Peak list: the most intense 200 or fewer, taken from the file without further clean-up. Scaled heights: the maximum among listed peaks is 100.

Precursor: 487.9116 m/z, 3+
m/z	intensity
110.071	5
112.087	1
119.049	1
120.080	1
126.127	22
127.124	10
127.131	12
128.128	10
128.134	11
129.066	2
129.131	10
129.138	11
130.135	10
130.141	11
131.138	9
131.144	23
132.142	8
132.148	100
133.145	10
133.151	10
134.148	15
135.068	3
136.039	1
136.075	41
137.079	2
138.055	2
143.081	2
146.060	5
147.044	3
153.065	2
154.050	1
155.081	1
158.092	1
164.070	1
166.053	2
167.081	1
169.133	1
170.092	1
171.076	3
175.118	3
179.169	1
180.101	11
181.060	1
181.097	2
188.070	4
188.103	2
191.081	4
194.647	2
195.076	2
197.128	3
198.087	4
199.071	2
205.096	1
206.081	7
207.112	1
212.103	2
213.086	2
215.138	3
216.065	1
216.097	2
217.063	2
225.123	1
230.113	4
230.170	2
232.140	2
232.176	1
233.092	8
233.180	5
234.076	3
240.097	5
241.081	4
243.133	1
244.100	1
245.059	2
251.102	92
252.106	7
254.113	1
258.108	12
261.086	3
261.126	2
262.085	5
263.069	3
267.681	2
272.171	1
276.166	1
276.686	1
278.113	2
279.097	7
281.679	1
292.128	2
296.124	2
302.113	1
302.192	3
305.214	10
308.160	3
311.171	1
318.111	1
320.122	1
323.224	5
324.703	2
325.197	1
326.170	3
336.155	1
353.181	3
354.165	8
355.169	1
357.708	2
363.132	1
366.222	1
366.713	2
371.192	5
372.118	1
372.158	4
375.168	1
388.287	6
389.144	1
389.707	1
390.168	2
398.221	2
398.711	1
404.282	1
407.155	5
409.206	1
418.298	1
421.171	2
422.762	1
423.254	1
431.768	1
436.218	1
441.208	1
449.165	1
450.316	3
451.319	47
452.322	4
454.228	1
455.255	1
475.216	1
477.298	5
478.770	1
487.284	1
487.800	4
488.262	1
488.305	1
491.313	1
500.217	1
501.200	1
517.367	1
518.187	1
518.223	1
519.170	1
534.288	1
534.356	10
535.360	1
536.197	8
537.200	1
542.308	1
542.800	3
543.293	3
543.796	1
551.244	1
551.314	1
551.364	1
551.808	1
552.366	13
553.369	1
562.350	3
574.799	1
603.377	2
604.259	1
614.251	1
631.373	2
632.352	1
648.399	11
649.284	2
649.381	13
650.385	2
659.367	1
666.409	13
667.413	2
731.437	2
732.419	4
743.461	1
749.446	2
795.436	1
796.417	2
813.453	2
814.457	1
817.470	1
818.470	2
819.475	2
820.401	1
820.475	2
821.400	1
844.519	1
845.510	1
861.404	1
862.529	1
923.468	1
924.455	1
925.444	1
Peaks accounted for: tag reporter at 126.127, tag reporter at 127.124, tag reporter at 127.131, tag reporter at 128.128, tag reporter at 128.134, tag reporter at 129.131, tag reporter at 129.138, tag reporter at 130.135, tag reporter at 130.141, tag reporter at 131.138, tag reporter at 131.144, tag reporter at 132.142, tag reporter at 132.148, tag reporter at 133.145, tag reporter at 133.151, tag reporter at 134.148, immonium Y at 136.075, immonium Y M+1 at 137.079, int(NT-CO) at 188.103, int(NT-H2O) at 198.087, int(EL-CO) at 215.138, int(NT) at 216.097, int(EL-H2O) at 225.123, int(QE-CO) at 230.113, int(QE-H2O) at 240.097, int(EL) at 243.133, a2 at 251.102, a2 M+1 at 252.106, int(QE) at 258.108, b2-H2O at 261.086, int(LM(+15.99)) at 261.126, int(M(+15.99)N) at 262.085, y2-H2O²⁺ at 267.681, y2²⁺ at 276.686, b2 at 279.097, int(YQ) at 292.128, cleaved tag at 305.214, y3-H2O²⁺ at 324.703, y3-NH3²⁺ at 325.197, int(QEL-H2O) at 353.181, int(M(+15.99)NT) at 363.132, int(QEL) at 371.192, int(ELM(+15.99)-H2O) at 372.158, int(LM(+15.99)N) at 375.168, b3-H2O at 389.144, int(ELM(+15.99)) at 390.168, y4-H2O²⁺ at 398.221, y4-NH3²⁺ at 398.711, b3 at 407.155, int(YQE) at 421.171, y1 at 451.319, y1 M+1 at 452.322, y5-NH3²⁺ at 455.255, b4-H2O at 518.187, int(QELM(+15.99)) at 518.223, b4-NH3 at 519.170, y2-H2O at 534.356, y2-H2O M+1 at 535.360, b4 at 536.197, b4 M+1 at 537.200, y2 at 552.366, y2 M+1 at 553.369, y3-H2O at 648.399, b5 at 649.284, y3-NH3 at 649.381, y3-NH3 M+1 at 650.385, y3 at 666.409, y3 M+1 at 667.413, y4-CH4SO at 749.446, y4-H2O at 795.436, y4-NH3 at 796.417, y5-CH4SO at 862.529
Top hit: DYQELM(+15.99)NTK(+304.21)
Assignment confidence: 0.99
Modified residues: oxidation on M6 and a TMTpro tag on K9
Elemental formula: C56[13C]7H101N13[15N]2O22S
Precursor mass error: -0.8 ppm
Backbone bonds with an ion: 7 of 8
From protein: Keratin, type II cytoskeletal 1 (KRT1, P04264)
Species: Homo sapiens
Neutral mass: 1460.713 Da
Order not fixed by the main ion series: D1-Y2

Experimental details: The sample was sourced from Homo sapiens. Cleavage enzyme: trypsin. Note that the data were acquired on Orbitrap Exploris 480 with HCD fragmentation.